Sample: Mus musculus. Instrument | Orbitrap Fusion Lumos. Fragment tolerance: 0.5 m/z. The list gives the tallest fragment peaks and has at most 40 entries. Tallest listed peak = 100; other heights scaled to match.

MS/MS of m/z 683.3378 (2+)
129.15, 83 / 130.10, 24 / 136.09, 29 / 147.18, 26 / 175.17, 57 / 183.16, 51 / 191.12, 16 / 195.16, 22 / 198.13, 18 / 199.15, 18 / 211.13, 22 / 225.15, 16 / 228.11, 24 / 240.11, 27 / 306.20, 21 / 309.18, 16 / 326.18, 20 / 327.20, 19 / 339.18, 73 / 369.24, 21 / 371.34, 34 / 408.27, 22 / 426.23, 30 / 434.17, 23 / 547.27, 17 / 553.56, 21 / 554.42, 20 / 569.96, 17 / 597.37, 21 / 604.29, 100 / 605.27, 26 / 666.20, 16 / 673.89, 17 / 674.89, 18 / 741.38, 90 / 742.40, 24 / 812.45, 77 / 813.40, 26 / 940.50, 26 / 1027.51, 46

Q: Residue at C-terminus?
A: The residue is arginine (R).

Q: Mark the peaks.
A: 175.17 [y1], 306.20 [y2], 434.17 [y3], 547.27 [y4], 604.29 [y5], 741.38 [y6], 371.34 [y6++], 812.45 [y7], 940.50 [y8], 1027.51 [y9], 211.13 [b2], 339.18 [b3], 426.23 [b4], 408.27 [b4-H2O], 183.16 [a2], 605.27 [y5 isotope], 742.40 [y6 isotope], 813.40 [y7 isotope]

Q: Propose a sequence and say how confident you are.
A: [Ammonia-loss]-QVQSQAHGLQMR
Reliability: 0.99